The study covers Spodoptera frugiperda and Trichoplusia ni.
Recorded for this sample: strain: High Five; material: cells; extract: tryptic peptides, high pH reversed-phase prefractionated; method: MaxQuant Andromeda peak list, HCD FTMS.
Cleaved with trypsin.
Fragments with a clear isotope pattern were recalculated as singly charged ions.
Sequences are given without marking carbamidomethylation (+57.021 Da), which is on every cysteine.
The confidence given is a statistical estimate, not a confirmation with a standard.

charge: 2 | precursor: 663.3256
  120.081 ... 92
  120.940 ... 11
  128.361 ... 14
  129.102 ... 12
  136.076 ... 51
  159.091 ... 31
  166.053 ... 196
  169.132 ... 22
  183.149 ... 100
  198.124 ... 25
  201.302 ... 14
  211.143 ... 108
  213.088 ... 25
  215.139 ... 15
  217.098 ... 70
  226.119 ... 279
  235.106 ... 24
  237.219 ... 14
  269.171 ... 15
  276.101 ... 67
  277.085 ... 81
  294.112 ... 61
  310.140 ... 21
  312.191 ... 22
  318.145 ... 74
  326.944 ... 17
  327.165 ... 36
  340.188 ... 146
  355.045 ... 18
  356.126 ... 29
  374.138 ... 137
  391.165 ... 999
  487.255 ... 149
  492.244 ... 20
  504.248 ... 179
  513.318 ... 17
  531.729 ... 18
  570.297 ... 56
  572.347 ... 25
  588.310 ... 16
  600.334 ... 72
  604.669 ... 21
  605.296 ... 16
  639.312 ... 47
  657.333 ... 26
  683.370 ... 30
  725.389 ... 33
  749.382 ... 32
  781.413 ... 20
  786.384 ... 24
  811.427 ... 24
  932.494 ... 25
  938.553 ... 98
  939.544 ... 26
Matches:
- FSTPIEFLPQM(+15.99) (almost certain)
Modifications: oxidation on M11 | Precursor error: -0.5 ppm | Share of listed intensity explained: 75% | Bonds covered: 5 of 10 | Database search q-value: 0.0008 | Residues whose order the peaks leave open: F1-S2, T3-F7
Ions assigned: imm(F) (120.081) | y1 (166.053) | PI-CO internal (183.149) | PQ-CO internal (198.124) | PI internal (211.143) | b2-H2O (217.098) | PQ internal (226.119) | b2 (235.106) | y2-H2O (276.101) | y2-NH3 (277.085) | y2 (294.112) | TPI internal (312.191) | b3-H2O (318.145) | y3-CH4SO (327.165) | PIE internal (340.188) | y3-NH3 (374.138) | y3 (391.165) | PIEF internal (487.255) | y4 (504.248)